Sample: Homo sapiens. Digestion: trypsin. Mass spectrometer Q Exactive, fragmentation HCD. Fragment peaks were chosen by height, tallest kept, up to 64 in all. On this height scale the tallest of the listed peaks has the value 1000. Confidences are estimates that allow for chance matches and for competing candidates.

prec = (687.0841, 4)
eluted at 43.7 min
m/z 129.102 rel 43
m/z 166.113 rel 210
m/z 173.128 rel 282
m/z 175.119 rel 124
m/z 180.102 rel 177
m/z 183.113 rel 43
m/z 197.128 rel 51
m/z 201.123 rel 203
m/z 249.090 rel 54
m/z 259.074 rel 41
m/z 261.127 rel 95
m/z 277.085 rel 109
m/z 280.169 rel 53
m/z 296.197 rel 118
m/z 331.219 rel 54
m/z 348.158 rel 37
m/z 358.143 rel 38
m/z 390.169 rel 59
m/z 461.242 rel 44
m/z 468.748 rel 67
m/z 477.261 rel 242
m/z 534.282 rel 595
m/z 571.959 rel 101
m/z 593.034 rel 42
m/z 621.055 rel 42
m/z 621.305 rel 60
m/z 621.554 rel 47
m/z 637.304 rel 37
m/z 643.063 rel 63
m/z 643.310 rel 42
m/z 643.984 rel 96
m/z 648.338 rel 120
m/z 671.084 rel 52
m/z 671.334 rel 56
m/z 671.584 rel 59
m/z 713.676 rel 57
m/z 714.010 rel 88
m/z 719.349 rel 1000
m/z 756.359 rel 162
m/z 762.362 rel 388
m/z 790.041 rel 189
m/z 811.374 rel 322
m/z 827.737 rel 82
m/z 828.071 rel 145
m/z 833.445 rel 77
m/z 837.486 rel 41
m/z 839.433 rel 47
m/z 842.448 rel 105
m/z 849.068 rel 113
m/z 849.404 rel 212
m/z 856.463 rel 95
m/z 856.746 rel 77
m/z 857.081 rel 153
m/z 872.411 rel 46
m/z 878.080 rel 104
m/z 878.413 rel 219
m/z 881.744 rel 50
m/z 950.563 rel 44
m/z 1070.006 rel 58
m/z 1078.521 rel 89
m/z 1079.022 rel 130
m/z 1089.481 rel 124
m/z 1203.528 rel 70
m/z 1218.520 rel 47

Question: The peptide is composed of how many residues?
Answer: Number of residues: 23.

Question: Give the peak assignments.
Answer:
719.349	y18(3+)
534.282	y9(2+)
762.362	y19(3+)
811.374	y20(3+)
173.128	a2
477.261	y8(2+)
878.413	y22(3+) M+1
849.404	y21(3+) M+1
166.113	y2(2+)
201.123	b2
1079.022	y18(2+) M+1
175.119	y1
648.338	y11(2+)
296.197	b3-H2O
849.068	y21(3+)
277.085	internal-M(+15.99)E
878.080	y22(3+)
571.959	y14(3+)
643.984	y16(3+)
261.127	internal-LM(+15.99)
856.463	y7
1078.521	y18(2+)
468.748	y8-NH3(2+)
390.169	internal-LM(+15.99)E
671.584	precursor-CH4SO(4+) M+2
1070.006	y18-NH3(2+)
671.334	precursor-CH4SO(4+) M+1
331.219	y2
249.090	internal-M(+15.99)E-CO
280.169	y4(2+)
671.084	precursor-CH4SO(4+)
839.433	y7-NH3
461.242	b4
183.113	b2-H2O
259.074	internal-M(+15.99)E-H2O
348.158	internal-SLM(+15.99)

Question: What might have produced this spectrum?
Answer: {"LSLM(+15.99)EPESEFRDIDNPPAEVERR": "almost certain, 99%"}

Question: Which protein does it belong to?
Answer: Perilipin-1 (PLIN1, O60240), residues 407 to 429.

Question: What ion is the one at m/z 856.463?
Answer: It is y7 at m/z 856.463: the last 7 residues (PAEVERR), charge 1+.

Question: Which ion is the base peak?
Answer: m/z 719.349, ion y18(3+), the last 18 residues (PESEFRDIDNPPAEVERR), charge 3+.

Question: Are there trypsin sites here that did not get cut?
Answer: Total missed: 2 (after R11 and R22).